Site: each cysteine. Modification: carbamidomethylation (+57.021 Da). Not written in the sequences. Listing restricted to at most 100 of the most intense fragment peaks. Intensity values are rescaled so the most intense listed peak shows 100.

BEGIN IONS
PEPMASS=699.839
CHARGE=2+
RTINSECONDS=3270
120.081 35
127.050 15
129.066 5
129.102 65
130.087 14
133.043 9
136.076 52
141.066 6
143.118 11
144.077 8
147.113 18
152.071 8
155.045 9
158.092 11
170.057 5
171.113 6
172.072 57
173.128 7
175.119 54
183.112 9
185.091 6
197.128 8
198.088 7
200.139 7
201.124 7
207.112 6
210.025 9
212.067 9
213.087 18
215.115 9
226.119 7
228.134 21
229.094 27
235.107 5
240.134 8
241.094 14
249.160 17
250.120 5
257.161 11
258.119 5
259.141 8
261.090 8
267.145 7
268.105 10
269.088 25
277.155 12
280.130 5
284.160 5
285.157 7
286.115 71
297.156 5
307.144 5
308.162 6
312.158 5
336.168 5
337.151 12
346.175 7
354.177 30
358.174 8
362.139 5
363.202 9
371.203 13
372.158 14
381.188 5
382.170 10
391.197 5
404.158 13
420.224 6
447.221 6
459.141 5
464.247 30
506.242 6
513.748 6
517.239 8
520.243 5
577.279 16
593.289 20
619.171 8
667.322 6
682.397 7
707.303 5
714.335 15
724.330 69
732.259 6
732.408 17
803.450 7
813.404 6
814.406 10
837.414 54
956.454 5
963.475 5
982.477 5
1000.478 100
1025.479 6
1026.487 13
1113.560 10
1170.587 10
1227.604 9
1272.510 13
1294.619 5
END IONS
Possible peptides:
- NGGGIYIMETSTR | confident, 99%
Mods: none | Formula: C58H95N17O21S | Calculated monoisotopic mass: 1397.6609 Da | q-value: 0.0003 | Protein: Lipoprotein, putative (TDE_1246, Q73NA9) | Organism: Treponema denticola | Observed mass: 1397.663 Da
Interpreted peaks:
| m/z | ion |
|---|---|
| 175.12 | y1 |
| 363.20 | y3 |
| 464.25 | y4 |
| 593.29 | y5 |
| 724.33 | y6 |
| 837.41 | y7 |
| 1000.48 | y8 |
| 1113.56 | y9 |
| 1170.59 | y10 |
| 1227.60 | y11 |
| 172.07 | b2 |
| 229.09 | b3 |
| 286.12 | b4 |
| 158.09 | y1-NH3 |
| 259.14 | y2-NH3 |
| 346.18 | y3-NH3 |
| 447.22 | y4-NH3 |
| 707.30 | y6-NH3 |
| 577.28 | y10-NH3++ |
| 155.05 | b2-NH3 |
| 212.07 | b3-NH3 |
| 268.11 | b4-H2O |
| 269.09 | b4-NH3 |
| 381.19 | b5-H2O |
| 382.17 | b5-NH3 |
| 144.08 | a2 |
| 258.12 | a4 |
| 143.12 | internal GI-CO |
| 171.11 | internal GI |
| 228.13 | internal GGI |
| 249.16 | internal IY-CO |
| 261.09 | internal ME |
| 277.16 | internal IY |
| 285.16 | internal GGGI |
| 362.14 | internal MET |
| 391.20 | internal GGIY |
| 136.08 | Y immonium |

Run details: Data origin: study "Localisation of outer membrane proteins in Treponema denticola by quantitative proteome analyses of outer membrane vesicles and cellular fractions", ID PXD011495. Species sampled: Treponema denticola ATCC 35405. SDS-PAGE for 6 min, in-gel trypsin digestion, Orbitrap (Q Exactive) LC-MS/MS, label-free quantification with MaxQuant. Recorded for this sample: strain: ATCC 35405. The digest was prepared with trypsin. Fragmentation was carried out by HCD, with Q Exactive as the instrument.